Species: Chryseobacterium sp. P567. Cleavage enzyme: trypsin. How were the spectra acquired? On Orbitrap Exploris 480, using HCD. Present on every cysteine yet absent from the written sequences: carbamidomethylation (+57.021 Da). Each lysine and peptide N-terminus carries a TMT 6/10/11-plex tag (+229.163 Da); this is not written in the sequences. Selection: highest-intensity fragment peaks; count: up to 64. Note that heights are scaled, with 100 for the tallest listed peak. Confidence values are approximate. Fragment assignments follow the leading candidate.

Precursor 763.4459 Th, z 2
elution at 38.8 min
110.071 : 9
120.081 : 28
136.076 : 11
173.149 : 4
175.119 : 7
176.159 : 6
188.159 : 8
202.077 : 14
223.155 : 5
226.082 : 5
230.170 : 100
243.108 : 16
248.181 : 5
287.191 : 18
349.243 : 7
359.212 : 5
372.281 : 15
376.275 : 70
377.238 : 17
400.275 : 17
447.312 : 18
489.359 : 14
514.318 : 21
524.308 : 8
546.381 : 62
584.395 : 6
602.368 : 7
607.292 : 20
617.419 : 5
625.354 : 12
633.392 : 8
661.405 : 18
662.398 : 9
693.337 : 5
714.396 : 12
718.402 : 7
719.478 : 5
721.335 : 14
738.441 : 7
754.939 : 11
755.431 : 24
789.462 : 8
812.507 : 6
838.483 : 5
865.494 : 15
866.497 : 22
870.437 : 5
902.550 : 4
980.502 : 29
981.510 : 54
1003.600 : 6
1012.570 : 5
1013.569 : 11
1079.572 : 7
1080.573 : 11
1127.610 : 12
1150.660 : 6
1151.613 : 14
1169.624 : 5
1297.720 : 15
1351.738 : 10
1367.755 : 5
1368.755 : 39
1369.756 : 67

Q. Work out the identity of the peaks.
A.
  376.275 y1
  447.312 y2
  546.381 y3
  661.405 y4
  1012.570 y7
  287.191 b1
  400.275 b2
  514.318 b3
  718.402 b5
  980.502 b7
  1079.572 b8
  372.281 a2
  120.081 imm(F)
  230.170 whole tag

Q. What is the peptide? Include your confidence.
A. {"GLNFGFDVAK": "99%"}

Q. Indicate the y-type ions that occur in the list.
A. y1, y2, y3, y4 and y7.

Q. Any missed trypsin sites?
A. None were missed.